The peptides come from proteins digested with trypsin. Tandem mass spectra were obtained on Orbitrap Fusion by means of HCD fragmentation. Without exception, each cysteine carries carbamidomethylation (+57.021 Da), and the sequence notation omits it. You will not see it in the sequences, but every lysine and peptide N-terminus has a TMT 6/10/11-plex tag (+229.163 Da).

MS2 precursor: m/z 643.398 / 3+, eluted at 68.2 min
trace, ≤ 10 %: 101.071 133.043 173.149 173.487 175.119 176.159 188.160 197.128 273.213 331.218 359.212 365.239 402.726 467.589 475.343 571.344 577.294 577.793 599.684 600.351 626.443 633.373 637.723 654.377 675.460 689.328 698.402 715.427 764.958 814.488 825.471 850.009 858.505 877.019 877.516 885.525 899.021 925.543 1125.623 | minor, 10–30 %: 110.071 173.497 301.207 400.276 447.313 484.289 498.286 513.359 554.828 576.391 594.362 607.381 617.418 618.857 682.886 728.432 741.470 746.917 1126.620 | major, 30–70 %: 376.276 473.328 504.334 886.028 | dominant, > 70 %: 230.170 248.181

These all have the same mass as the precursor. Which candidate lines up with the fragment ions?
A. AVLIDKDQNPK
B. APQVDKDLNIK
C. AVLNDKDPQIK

Option A: AVLIDKDQNPK. Counting the matched b and y ions gives 13 for A, 3 for B and 7 for C.

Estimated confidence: 0.99
Annotated peaks: 101.071 immonium Q | 230.170 tag ion | 273.213 a(1) | 301.207 b(1) | 376.276 y(1) | 400.276 b(2) | 473.328 y(2) | 513.359 b(3) | 594.362 y(6)(2+) | 607.381 b(7)(2+) | 626.443 b(4) | 637.723 p-NH3(3+) | 698.402 y(4)-NH3 | 715.427 y(4) | 728.432 b(9)(2+) | 741.470 b(5) | 764.958 y(9)(2+) | 814.488 y(10)(2+)